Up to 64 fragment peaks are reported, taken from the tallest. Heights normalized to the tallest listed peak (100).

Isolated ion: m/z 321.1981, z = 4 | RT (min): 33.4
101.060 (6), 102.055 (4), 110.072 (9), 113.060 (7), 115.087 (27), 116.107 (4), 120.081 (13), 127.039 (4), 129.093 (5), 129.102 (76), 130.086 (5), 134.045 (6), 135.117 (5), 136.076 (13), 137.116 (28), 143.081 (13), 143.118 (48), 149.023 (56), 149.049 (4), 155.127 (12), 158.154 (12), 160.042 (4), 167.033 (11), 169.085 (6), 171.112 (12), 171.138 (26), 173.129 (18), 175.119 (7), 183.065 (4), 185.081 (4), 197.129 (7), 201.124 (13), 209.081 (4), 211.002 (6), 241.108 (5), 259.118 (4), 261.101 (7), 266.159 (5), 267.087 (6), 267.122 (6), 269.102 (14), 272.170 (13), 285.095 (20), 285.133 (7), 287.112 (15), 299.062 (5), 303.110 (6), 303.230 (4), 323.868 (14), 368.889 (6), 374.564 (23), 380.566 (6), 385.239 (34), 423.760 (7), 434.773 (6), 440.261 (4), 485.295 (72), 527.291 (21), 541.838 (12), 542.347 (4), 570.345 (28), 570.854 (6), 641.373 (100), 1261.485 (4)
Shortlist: {"AAGLTVKPSGKPR": "very high, 99%"}
Mods: none
Calculated mass: 1280.7565 Da
Protein match: Melanophilin (MLPH, Q9BV36)
Protein positions: 495-507
Organism: Homo sapiens
Observed mass: 1280.763 Da
Marked peaks:
mz,ion
115.087,a2
143.081,b2
175.119,y1
272.170,y2
323.868,y9+++
380.566,y11+++
385.239,y7++
434.773,y8++
440.261,y4-NH3
485.295,y9++
527.291,y5-NH3
541.838,y10++
570.345,y11++
641.373,y6

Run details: The biological material was derived from Homo sapiens. Digest: trypsin. MS/MS fragmentation: HCD.